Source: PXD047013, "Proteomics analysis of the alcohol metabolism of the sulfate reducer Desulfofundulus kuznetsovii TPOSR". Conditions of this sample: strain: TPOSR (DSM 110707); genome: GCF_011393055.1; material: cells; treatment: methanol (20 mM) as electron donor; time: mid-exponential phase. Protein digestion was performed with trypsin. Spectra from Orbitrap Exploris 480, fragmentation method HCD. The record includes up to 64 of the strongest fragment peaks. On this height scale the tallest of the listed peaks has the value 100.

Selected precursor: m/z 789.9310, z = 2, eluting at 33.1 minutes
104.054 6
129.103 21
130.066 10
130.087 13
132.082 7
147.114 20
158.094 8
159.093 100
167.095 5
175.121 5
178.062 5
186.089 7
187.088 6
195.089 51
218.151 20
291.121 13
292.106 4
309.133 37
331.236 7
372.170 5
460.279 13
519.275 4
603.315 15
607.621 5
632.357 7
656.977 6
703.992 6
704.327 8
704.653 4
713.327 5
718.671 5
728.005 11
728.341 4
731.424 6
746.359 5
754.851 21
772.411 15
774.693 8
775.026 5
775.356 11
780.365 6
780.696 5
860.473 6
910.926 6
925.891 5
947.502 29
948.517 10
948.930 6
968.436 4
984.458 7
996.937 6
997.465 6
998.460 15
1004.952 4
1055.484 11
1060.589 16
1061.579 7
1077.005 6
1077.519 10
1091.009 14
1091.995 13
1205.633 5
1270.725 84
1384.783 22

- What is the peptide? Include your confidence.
  GHNPLLSEMIVAAAR
Estimated probability: 99%
Alternative assignments: none in contention

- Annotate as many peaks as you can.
  - Imm-M, 104.054
- y1-NH3, 158.094
- a2, 167.095
- y1, 175.121
- b2, 195.089
- b3-H2O, 291.121
- b3-NH3, 292.106
- b3, 309.133
- b5, 519.275
- b6, 632.357
- y7, 731.424
- y8, 860.473
- y9, 947.502
- y10, 1060.589
- y12, 1270.725
- y13, 1384.783